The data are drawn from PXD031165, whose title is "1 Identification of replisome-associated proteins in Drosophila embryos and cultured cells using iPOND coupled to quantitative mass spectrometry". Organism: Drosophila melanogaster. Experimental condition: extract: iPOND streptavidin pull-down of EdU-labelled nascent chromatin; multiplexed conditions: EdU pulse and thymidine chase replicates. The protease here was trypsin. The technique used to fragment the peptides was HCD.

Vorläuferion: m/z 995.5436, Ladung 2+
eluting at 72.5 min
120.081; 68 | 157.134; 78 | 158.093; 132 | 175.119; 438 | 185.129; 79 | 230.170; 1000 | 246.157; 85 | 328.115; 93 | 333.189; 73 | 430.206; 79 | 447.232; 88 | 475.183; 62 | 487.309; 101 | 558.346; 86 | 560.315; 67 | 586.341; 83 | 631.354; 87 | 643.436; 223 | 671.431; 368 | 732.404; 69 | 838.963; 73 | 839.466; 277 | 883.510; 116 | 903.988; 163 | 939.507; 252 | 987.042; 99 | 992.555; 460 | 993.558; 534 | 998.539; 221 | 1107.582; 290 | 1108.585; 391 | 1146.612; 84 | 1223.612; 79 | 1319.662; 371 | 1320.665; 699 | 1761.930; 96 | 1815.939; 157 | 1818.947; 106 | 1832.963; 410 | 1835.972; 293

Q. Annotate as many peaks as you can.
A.
175.119  y1
246.157  y2
333.189  y3
447.232  y4
560.315  y5
631.354  y6
732.404  y7
992.555  y9
1107.582  y10
1319.662  y12
838.963  y13++
185.129  b2
671.431  b4
883.510  b6
998.539  b7
158.093  y1-NH3
430.206  y4-NH3
157.134  a2
643.436  a4
328.115  internal PDD
475.183  internal PDDF
487.309  internal EK[+229.1629]
558.346  internal AEK[+229.1629]
120.081  imm(F)
230.170  intact tag
993.558  y9 M+1
1108.585  y10 M+1

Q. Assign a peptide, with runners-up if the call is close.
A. IAEK[+229.1629]PDDFLTALNSAR (prob. 0.99)

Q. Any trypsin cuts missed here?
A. No missed cleavages.